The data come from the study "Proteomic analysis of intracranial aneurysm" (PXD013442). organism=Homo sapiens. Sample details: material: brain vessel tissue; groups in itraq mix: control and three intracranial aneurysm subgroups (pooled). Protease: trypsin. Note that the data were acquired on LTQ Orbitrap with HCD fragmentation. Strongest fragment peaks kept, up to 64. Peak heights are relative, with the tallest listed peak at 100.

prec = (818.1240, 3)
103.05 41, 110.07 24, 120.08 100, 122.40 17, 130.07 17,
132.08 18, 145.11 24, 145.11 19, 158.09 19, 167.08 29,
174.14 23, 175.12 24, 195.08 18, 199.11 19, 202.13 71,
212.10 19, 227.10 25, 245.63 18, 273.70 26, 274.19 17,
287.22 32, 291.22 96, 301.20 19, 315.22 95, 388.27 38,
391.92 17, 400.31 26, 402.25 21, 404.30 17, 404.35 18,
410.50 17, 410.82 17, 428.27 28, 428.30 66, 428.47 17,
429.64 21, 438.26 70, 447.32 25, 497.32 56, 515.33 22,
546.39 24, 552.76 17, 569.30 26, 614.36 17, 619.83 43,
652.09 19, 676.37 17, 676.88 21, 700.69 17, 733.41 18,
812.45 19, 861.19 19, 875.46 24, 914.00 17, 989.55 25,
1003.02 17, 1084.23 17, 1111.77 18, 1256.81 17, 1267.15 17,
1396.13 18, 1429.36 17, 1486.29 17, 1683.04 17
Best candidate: [iTRAQ4plex]-GILSGTSDLLLTFDEAEVRK[iTRAQ4plex] - near certain, 99%
PTMs: an iTRAQ 4-plex tag on the N-terminus and an iTRAQ 4-plex tag on K20; Calculated mass: 2451.3464 Da; Intensity explained: 52%; Bonds covered: 12 of 19; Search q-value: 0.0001; From protein: Vinculin (VCL, P18206); Taxon: Homo sapiens; Residues whose order the peaks leave open: G5-D8, F13-D14, E15-E17
Peak assignments: immonium F = 120.08; intact tag = 145.11; a1 = 174.14; b1 = 202.13; y3^2+ = 273.70; y1-NH3 = 274.19; a2 = 287.22; y1 = 291.22; b2 = 315.22; a3 = 400.31; b3 = 428.30; y6^2+ = 438.26; y2 = 447.32; b4-H2O = 497.32; b4 = 515.33; y3 = 546.39; y8^2+ = 569.30; y9^2+ = 619.83; y10^2+ = 676.37; y10^2+ M+1 = 676.88; prec-NH3^3+ = 812.45; b8 = 875.46